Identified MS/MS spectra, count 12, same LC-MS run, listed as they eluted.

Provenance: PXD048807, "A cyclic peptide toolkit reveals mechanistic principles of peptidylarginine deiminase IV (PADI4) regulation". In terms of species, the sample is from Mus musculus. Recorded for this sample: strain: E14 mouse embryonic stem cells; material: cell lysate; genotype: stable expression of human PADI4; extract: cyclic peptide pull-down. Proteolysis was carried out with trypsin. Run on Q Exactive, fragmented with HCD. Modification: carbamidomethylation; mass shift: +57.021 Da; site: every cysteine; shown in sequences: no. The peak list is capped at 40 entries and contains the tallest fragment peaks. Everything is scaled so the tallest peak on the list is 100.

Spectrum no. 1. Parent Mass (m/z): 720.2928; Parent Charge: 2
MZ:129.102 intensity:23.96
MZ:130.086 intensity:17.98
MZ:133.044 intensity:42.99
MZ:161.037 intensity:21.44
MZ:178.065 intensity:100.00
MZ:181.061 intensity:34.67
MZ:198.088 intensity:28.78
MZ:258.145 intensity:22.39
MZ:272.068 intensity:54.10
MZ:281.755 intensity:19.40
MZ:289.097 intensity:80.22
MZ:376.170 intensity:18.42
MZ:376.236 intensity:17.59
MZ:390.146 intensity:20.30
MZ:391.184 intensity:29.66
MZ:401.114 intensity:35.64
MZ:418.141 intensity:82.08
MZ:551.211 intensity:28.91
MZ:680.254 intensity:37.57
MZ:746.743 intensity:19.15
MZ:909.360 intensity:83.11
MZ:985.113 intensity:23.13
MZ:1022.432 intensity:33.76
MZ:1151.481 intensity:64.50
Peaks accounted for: 391.184 -> y3, 551.211 -> y4, 680.254 -> y5, 909.360 -> y7, 1022.432 -> y8, 1151.481 -> y9, 289.097 -> b2, 418.141 -> b3, 129.102 -> y1-H2O, 130.086 -> y1-NH3, 258.145 -> y2-H2O, 272.068 -> b2-NH3, 401.114 -> b3-NH3, 133.044 -> a1, 390.146 -> a3
Peptide matches:
1. CQELTQECDEK, probability 0.99
Modified residues: only the fixed ones
Mass error: +0.4 ppm

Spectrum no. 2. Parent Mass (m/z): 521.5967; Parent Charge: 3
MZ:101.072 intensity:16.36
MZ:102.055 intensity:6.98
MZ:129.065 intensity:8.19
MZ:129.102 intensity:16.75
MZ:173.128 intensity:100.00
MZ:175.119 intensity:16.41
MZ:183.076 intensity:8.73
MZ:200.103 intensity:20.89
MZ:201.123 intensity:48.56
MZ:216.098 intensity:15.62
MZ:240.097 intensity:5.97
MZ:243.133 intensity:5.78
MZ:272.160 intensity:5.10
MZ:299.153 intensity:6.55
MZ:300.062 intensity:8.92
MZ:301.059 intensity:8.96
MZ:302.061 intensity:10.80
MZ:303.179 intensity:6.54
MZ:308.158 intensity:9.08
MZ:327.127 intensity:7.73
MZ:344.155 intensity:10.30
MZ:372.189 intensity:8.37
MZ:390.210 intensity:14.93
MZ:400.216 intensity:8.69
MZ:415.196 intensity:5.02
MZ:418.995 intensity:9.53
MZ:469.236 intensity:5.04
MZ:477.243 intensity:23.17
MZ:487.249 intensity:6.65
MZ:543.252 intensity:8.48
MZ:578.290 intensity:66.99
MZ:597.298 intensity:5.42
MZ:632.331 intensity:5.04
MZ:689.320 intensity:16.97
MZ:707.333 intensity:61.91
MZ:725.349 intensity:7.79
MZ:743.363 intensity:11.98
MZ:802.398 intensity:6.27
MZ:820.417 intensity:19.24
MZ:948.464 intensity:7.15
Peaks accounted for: 175.119 -> y1, 303.179 -> y2, 390.210 -> y3, 477.243 -> y4, 578.290 -> y5, 707.333 -> y6, 820.417 -> y7, 948.464 -> y8, 201.123 -> b2, 272.160 -> b3, 400.216 -> b4, 487.249 -> b5, 743.363 -> b7, 689.320 -> y6-H2O, 802.398 -> y7-H2O, 469.236 -> b5-H2O, 597.298 -> b6-H2O, 725.349 -> b7-H2O, 173.128 -> a2, 200.103 -> int. AQ, 216.098 -> int. QS, 243.133 -> int. LE, 344.155 -> int. QSQ, 415.196 -> int. AQSQ, 101.072 -> immonium Q, 102.055 -> immonium E
Peptide matches:
1. TVAQSQQLETSSQR, probability 0.99
Modified residues: none
Mass error: -0.9 ppm

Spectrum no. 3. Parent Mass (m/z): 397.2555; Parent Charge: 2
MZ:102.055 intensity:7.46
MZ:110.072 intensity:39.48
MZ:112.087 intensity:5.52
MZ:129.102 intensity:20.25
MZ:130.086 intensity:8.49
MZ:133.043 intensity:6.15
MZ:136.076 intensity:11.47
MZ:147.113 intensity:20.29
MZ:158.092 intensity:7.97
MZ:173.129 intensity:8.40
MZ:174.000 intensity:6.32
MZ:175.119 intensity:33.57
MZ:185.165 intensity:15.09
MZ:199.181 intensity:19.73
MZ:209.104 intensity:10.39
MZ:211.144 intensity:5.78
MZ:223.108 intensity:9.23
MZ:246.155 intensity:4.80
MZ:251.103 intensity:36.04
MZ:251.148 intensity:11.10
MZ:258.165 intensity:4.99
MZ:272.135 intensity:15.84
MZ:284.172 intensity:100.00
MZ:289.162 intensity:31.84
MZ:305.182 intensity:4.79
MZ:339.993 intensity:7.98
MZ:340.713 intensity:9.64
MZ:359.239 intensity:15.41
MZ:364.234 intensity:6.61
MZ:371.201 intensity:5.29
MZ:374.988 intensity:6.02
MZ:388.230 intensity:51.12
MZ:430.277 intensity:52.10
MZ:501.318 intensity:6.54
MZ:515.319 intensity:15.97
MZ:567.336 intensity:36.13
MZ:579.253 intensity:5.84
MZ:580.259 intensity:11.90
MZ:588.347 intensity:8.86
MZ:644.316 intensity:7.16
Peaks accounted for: 175.119 -> y1, 246.155 -> y2, 359.239 -> y3, 430.277 -> y4, 567.336 -> y5, 284.172 -> y5(2+), 340.713 -> y6(2+), 364.234 -> b3, 158.092 -> y1-NH3, 199.181 -> a2, 209.104 -> int. HA, 251.148 -> int. LH, 110.072 -> immonium H, 112.087 -> immonium R-NH3
Peptide matches:
1. LLHALAR, probability 0.99
Modified residues: none
Mass error: -0.7 ppm

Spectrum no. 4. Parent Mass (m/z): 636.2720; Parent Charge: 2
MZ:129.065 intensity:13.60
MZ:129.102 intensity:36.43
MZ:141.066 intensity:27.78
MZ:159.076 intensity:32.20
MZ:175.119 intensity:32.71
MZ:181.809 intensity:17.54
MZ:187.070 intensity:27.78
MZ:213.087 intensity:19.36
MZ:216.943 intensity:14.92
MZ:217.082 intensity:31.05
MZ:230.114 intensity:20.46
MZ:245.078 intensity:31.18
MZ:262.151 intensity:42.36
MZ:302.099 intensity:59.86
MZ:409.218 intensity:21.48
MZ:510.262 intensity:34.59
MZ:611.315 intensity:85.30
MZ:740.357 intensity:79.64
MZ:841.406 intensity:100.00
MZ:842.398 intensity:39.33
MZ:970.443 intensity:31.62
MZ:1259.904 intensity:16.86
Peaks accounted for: 175.119 -> y1, 262.151 -> y2, 409.218 -> y3, 510.262 -> y4, 611.315 -> y5, 740.357 -> y6, 841.406 -> y7, 970.443 -> y8, 187.070 -> b2, 302.099 -> b3, 159.076 -> a2, 217.082 -> int. DE-CO, 245.078 -> int. DE
Peptide matches:
1. ADDETETTFSR, probability 0.99
Modified residues: none
Mass error: -1.5 ppm

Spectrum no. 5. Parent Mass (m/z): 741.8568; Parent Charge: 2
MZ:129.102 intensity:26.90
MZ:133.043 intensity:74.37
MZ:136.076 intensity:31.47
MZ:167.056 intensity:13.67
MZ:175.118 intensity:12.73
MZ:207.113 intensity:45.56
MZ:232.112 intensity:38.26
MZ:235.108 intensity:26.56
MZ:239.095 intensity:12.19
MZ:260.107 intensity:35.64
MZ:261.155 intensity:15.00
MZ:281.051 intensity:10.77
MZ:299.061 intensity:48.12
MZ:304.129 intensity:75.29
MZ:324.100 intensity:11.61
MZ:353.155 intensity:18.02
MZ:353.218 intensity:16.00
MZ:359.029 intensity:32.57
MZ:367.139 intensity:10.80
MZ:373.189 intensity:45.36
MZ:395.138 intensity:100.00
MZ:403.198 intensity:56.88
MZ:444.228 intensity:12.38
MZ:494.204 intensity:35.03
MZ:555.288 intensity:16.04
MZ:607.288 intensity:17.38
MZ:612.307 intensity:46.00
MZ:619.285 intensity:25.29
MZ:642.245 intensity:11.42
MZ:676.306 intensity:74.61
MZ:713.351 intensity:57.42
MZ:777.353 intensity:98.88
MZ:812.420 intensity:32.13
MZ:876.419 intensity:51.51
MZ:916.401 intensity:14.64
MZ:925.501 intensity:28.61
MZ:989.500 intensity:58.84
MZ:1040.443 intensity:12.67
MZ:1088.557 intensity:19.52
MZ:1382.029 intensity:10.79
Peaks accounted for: 261.155 -> y3, 619.285 -> y6, 676.306 -> y7, 777.353 -> y8, 876.419 -> y9, 989.500 -> y10, 235.108 -> b2, 395.138 -> b3, 494.204 -> b4, 607.288 -> b5, 129.102 -> y1-H2O, 555.288 -> y6-CH4SO, 612.307 -> y7-CH4SO, 713.351 -> y8-CH4SO, 812.420 -> y9-CH4SO, 925.501 -> y10-CH4SO, 207.113 -> a2, 367.139 -> a3, 232.112 -> int. CV-CO, 260.107 -> int. CV, 324.100 -> int. YC, 373.189 -> int. CVL, 133.043 -> immonium C(cam), 136.076 -> immonium Y
Peptide matches:
1. AYCVLVTGPNM[+15.9949]GGK, probability 0.99
Modified residues: oxidation on M11
Mass error: -1.1 ppm

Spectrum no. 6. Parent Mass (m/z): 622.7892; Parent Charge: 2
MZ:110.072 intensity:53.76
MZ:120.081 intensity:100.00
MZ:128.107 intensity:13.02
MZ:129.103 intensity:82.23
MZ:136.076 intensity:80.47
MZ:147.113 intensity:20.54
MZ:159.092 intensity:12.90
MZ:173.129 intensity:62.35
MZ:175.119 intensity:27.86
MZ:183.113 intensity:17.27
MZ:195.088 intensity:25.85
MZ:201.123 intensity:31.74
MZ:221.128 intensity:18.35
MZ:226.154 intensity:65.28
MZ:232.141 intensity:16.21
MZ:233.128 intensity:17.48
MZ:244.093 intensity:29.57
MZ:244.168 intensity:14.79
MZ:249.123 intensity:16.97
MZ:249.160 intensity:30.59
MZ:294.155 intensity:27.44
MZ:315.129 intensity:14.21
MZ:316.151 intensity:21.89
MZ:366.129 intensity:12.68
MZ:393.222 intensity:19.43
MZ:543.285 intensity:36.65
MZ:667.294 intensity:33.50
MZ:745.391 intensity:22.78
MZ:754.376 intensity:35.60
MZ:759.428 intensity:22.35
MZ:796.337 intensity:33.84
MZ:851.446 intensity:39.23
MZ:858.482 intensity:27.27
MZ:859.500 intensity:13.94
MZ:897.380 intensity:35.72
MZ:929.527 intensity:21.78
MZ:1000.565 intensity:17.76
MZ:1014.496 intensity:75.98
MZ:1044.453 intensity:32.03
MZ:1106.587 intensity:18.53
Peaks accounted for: 175.119 -> y1, 232.141 -> y2, 667.294 -> y5, 796.337 -> y6, 897.380 -> y7, 1044.453 -> y8, 201.123 -> b2, 183.113 -> b2-H2O, 173.129 -> a2, 120.081 -> immonium F
Peptide matches:
1. VTFTEFCQGR, probability 0.99
Modified residues: only the fixed ones
Mass error: -1.4 ppm

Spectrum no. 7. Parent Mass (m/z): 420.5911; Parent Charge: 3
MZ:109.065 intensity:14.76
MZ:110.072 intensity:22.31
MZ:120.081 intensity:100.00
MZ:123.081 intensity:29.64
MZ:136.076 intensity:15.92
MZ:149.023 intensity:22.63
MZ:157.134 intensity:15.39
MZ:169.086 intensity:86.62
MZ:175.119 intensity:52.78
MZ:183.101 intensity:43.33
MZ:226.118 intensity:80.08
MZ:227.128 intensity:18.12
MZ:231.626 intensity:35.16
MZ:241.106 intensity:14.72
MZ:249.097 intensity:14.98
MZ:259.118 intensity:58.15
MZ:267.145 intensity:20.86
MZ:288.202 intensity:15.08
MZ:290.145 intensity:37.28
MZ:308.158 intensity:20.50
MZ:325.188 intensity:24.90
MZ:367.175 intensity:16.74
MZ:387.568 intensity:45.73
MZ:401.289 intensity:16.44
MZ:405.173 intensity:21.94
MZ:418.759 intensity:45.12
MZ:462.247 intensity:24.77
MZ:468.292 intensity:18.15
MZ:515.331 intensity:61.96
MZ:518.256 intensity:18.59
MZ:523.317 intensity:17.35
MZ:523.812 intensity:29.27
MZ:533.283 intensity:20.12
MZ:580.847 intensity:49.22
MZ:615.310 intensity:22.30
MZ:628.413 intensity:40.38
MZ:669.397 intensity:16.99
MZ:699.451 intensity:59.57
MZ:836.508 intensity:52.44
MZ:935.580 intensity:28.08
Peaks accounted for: 175.119 -> y1, 288.202 -> y2, 401.289 -> y3, 515.331 -> y4, 628.413 -> y5, 699.451 -> y6, 836.508 -> y7, 418.759 -> y7(2+), 935.580 -> y8, 468.292 -> y8(2+), 580.847 -> y10(2+), 387.568 -> y10(3+), 325.188 -> b3, 523.812 -> y9-NH3(2+), 308.158 -> b3-NH3, 462.247 -> int. PQVH, 533.283 -> int. PQVHA, 110.072 -> immonium H
Peptide matches:
1. VPQVHALNILR, probability 0.99
Modified residues: none
Mass error: +0.4 ppm

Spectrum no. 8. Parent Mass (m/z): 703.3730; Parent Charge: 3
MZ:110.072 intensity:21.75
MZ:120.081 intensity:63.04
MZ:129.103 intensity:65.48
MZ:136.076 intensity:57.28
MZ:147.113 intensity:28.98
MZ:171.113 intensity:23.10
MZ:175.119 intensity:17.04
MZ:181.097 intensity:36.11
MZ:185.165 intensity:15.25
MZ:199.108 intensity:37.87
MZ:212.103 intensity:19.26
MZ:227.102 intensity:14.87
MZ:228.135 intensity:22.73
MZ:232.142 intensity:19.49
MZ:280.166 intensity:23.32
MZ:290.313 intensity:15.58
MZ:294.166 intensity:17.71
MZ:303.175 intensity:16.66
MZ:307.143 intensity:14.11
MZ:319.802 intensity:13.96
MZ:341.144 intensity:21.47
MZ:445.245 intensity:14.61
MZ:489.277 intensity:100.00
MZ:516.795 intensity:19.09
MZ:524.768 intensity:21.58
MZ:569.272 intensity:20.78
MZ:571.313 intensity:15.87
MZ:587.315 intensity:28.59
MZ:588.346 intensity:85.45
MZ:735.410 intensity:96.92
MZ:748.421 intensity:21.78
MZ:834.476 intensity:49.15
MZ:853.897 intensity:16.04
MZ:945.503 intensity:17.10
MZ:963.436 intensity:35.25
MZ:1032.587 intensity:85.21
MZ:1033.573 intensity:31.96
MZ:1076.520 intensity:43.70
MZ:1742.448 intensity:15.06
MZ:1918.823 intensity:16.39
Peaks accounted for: 175.119 -> y1, 232.142 -> y2, 303.175 -> y3, 489.277 -> y5, 588.346 -> y6, 735.410 -> y7, 834.476 -> y8, 1032.587 -> y10, 516.795 -> y10(2+), 963.436 -> b9, 1076.520 -> b10, 571.313 -> y6-NH3, 587.315 -> b5-H2O, 294.166 -> b5-H2O(2+), 171.113 -> int. GI, 181.097 -> int. PT-H2O, 199.108 -> int. PT, 228.135 -> int. VAG, 445.245 -> int. PTVF, 120.081 -> immonium F, 136.076 -> immonium Y
Peptide matches:
1. IKAEYEGDGIPTVFVSVAGR, probability 0.90
Modified residues: none
Mass error: +1.0 ppm

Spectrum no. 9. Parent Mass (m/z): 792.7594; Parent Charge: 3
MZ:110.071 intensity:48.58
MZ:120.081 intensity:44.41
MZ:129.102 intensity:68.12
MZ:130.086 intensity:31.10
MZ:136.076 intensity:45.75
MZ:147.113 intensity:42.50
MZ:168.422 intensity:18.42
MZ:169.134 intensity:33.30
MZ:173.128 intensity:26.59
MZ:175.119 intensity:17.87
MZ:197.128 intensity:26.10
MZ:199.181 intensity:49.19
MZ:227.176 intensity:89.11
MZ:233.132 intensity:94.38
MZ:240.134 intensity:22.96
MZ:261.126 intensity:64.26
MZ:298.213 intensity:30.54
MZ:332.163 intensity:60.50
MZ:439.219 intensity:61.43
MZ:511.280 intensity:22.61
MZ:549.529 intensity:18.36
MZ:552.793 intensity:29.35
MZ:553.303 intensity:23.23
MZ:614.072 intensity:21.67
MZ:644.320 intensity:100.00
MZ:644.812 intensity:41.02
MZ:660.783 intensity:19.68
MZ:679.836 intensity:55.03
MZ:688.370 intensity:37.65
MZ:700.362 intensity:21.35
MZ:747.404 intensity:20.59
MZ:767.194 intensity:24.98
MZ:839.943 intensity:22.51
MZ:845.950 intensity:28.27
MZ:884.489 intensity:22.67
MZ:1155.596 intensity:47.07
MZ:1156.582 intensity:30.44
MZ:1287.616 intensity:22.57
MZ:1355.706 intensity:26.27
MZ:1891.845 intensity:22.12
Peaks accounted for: 147.113 -> y1, 439.219 -> y3, 1155.596 -> y9, 1355.706 -> y11, 261.126 -> b2, 332.163 -> b3, 688.370 -> b6, 884.489 -> b8, 511.280 -> b9(2+), 129.102 -> y1-H2O, 130.086 -> y1-NH3, 197.128 -> b2-CH4SO, 552.793 -> b10-H2O(2+), 233.132 -> a2, 298.213 -> int. LAL, 110.071 -> immonium H, 120.081 -> immonium F, 136.076 -> immonium Y
Peptide matches:
1. M[+15.9949]LALKDPVHTVSLQQFIYEK, probability 0.90
Modified residues: oxidation on M1
Mass error: +0.2 ppm

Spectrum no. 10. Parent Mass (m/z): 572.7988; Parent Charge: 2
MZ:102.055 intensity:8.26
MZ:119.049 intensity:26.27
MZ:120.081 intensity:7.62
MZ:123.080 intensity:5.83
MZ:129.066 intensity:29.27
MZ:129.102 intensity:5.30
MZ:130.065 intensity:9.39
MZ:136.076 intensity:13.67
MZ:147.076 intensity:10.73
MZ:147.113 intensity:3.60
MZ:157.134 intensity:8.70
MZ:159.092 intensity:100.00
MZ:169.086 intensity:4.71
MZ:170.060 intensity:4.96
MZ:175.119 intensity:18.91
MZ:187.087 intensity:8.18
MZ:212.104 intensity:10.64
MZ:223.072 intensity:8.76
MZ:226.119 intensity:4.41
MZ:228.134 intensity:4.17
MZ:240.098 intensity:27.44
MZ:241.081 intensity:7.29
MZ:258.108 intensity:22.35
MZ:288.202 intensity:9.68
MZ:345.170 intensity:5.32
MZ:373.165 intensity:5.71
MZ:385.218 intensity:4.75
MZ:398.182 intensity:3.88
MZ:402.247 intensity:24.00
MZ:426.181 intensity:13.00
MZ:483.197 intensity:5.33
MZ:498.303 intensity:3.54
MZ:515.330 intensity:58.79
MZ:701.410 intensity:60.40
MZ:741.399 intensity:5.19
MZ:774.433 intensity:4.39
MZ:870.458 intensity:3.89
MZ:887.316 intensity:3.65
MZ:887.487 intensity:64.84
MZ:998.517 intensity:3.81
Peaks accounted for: 175.119 -> y1, 288.202 -> y2, 402.247 -> y3, 515.330 -> y4, 701.410 -> y5, 887.487 -> y6, 258.108 -> b2, 385.218 -> y3-NH3, 498.303 -> y4-NH3, 870.458 -> y6-NH3, 998.517 -> y7-NH3, 240.098 -> b2-H2O, 241.081 -> b2-NH3, 426.181 -> b3-H2O, 102.055 -> a1, 228.134 -> int. LN, 345.170 -> int. WW-CO, 373.165 -> int. WW, 159.092 -> immonium W
Peptide matches:
1. EQWWLNLR, probability 0.99
Modified residues: none
Mass error: +0.5 ppm

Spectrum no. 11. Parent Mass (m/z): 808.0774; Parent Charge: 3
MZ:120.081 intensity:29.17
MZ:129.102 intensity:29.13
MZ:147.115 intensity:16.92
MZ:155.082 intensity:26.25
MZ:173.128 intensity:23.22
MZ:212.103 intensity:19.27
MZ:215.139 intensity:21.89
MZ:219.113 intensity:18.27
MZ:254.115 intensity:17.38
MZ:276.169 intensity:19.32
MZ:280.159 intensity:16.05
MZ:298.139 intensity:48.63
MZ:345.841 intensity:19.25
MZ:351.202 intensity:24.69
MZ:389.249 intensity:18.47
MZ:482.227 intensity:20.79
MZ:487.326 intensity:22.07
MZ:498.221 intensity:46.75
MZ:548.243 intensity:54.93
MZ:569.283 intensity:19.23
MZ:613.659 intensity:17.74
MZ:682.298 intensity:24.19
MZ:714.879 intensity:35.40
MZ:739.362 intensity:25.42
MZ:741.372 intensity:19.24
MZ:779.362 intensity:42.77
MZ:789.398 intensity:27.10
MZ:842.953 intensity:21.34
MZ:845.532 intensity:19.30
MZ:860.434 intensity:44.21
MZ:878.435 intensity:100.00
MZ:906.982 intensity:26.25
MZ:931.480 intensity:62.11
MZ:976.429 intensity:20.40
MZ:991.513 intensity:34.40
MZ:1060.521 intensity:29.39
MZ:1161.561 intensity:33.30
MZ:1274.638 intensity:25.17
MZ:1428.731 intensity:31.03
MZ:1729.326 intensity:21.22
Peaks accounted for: 276.169 -> y2, 389.249 -> y3, 789.398 -> y7, 860.434 -> y8, 931.480 -> y9, 1060.521 -> y10, 1161.561 -> y11, 1274.638 -> y12, 1428.731 -> y14, 714.879 -> y14(2+), 482.227 -> b5, 682.298 -> b7, 741.372 -> y15-H2O(2+), 298.139 -> int. PAE, 498.221 -> int. PAEAE
Peptide matches:
1. [+42.0106]-AAPAEAEVAAAPGLTEAAEAAELTR, probability 0.90
Modified residues: acetylation on the N-terminus
Mass error: +3.3 ppm

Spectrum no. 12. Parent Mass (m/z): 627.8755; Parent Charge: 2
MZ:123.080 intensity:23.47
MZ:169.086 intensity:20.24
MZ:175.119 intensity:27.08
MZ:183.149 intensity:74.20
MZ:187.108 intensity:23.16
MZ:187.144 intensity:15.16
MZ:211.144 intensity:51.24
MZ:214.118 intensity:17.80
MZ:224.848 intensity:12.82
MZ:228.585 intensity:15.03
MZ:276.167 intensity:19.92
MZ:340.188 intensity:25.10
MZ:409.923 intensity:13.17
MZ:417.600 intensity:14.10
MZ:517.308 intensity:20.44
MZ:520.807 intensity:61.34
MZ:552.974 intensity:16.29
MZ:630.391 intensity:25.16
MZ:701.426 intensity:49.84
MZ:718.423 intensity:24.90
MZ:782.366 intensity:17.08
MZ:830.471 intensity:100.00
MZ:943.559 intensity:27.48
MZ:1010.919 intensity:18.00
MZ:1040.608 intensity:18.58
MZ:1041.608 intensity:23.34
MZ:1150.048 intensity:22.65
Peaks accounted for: 175.119 -> y1, 276.167 -> y2, 517.308 -> y4, 630.391 -> y5, 701.426 -> y6, 830.471 -> y7, 943.559 -> y8, 1040.608 -> y9, 520.807 -> y9(2+), 187.144 -> a2, 183.149 -> int. PL-CO, 211.144 -> int. PL, 340.188 -> int. PLE, 1041.608 -> y9 M+1
Peptide matches:
1. LTPLEALLQTR, probability 0.99
Modified residues: none
Mass error: +1.7 ppm